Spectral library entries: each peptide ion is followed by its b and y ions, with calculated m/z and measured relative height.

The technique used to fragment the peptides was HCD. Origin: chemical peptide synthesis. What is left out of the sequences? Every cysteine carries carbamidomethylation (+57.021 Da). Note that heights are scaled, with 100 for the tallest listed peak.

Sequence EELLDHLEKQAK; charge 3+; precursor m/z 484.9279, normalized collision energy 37
147.113 | 29.0 <y1> / 218.150 | 29.0 <y2> / 259.092 | 12.0 <b2> / 346.208 | 17.0 <y3> /
358.719 | 4.0 <y6++> / 427.248 | 100.0 <y7++> / 474.303 | 25.0 <y4> / 484.762 | 65.0 <y8++> /
485.261 | 33.0 <b4> / 541.304 | 62.0 <y9++> / 597.846 | 29.0 <y10++> / 603.346 | 43.0 <y5> /
662.367 | 2.0 <y11++> / 716.430 | 54.0 <y6> / 853.489 | 14.0 <y7> / 968.516 | 13.0 <y8>

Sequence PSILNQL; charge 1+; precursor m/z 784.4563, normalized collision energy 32
185.092 | 19.0 <b2> / 260.160 | 23.0 <y2> / 298.176 | 100.0 <b3> / 374.203 | 29.0 <y3> /
411.260 | 35.0 <b4> / 487.287 | 11.0 <y4> / 525.303 | 68.0 <b5> / 653.362 | 62.0 <b6>

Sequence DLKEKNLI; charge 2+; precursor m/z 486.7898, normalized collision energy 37
132.102 | 73.0 <y1> / 229.118 | 96.0 <b2> / 372.734 | 23.0 <y6++> / 486.256 | 31.0 <b4> /
614.351 | 43.0 <b5> / 616.366 | 60.0 <y5> / 744.461 | 100.0 <y6>

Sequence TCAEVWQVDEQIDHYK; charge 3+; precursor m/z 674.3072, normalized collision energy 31
147.113 | 9.0 <y1> / 262.086 | 60.0 <b2> / 310.176 | 19.0 <y2> / 333.123 | 21.0 <b3> /
447.235 | 36.0 <y3> / 462.165 | 30.0 <b4> / 524.241 | 9.0 <y8++> / 561.234 | 42.0 <b5> /
562.262 | 37.0 <y4> / 573.775 | 4.0 <y9++> / 637.804 | 11.0 <y10++> / 675.346 | 30.0 <y5> /
730.844 | 35.0 <y11++> / 747.313 | 14.0 <b6> / 780.378 | 15.0 <y12++> / 803.405 | 18.0 <y6> /
844.899 | 10.0 <y13++> / 875.372 | 8.0 <b7> / 880.418 | 19.0 <y14++> / 932.447 | 35.0 <y7> /
960.433 | 5.0 <y15++> / 1047.474 | 100.0 <y8> / 1146.543 | 83.0 <y9> / 1274.601 | 23.0 <y10> /
1460.680 | 12.0 <y11>

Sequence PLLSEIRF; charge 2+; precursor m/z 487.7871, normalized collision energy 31
166.086 | 4.0 <y1> / 211.144 | 41.0 <b2> / 322.187 | 3.0 <y2> / 324.228 | 3.0 <b3> /
435.271 | 17.0 <y3> / 564.314 | 5.0 <y4> / 651.346 | 47.0 <y5> / 764.430 | 100.0 <y6> /
877.514 | 52.0 <y7>

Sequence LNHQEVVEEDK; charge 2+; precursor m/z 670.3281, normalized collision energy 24
147.113 | 6.0 <y1> / 228.134 | 6.0 <b2> / 262.140 | 15.0 <y2> / 365.193 | 17.0 <b3> /
391.182 | 7.0 <y3> / 493.252 | 9.0 <b4> / 520.225 | 9.0 <y4> / 556.765 | 100.0 <y9++> /
613.786 | 21.0 <y10++> / 619.293 | 14.0 <y5> / 622.294 | 6.0 <b5> / 718.362 | 5.0 <y6> /
721.363 | 8.0 <b6> / 820.431 | 7.0 <b7> / 847.404 | 11.0 <y7> / 949.474 | 5.0 <b8> /
975.463 | 15.0 <y8> / 1078.516 | 7.0 <b9> / 1112.522 | 8.0 <y9> / 1193.543 | 5.0 <b10>